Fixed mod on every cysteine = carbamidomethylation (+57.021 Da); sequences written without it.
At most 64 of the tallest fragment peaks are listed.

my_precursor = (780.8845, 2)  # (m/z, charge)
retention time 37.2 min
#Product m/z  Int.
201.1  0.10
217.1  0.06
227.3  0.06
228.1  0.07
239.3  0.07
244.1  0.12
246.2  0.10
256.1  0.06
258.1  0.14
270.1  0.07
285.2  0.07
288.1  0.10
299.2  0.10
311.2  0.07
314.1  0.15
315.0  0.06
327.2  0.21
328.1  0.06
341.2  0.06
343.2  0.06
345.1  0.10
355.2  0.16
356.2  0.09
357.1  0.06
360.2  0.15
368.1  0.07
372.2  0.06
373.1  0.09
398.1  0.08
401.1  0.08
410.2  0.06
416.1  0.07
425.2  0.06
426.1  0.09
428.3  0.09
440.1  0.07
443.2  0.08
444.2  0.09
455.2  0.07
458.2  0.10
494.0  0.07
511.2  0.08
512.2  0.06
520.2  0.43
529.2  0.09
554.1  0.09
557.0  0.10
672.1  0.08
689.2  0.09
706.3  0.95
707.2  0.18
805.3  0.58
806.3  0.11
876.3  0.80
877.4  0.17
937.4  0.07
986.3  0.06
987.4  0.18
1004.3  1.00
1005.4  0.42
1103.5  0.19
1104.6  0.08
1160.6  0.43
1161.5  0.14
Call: LAESGVQAVWCNAR (0.99)
Elemental formula: C66H105N21O21S; Calculated monoisotopic mass: 1559.7515 Da; Intensity explained: 67%; Source protein: Uncharacterized N-acetyltransferase YitI (yitI, O06744); Location: 98-111; Taxon: Bacillus subtilis; Measured neutral mass: 1559.754 Da; Order taken from the database: L1-E3, A13-R14
Peak identities:
y8: 1004.3
y5: 706.3
y7: 876.3
y6: 805.3
y4: 520.2
y10: 1160.6
y8+i: 1005.4
y9: 1103.5
y8-17: 987.4
y5+i: 707.2
y7+i: 877.4
b3: 314.1
y3: 360.2
y10+i: 1161.5
y6+i: 806.3
y2: 246.2
b5: 458.2
a6: 529.2
a4: 373.1
y5-17 or y12^2: 689.2
y9+i: 1104.6
b4: 401.1
b5-18: 440.1
y2-18: 228.1
y3-17: 343.2

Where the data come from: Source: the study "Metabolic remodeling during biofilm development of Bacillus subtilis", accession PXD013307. Taxon: Bacillus subtilis subsp. subtilis NCIB 3610 = ATCC 6051 = DSM 10. Recorded for this sample: strain: NCIB 3610; material: pellicle biofilm cells; time: 28 h. Enzymatic digestion was performed using trypsin. The data were collected using HCD fragmentation. The fragment scans are low resolution (about ±0.5 m/z).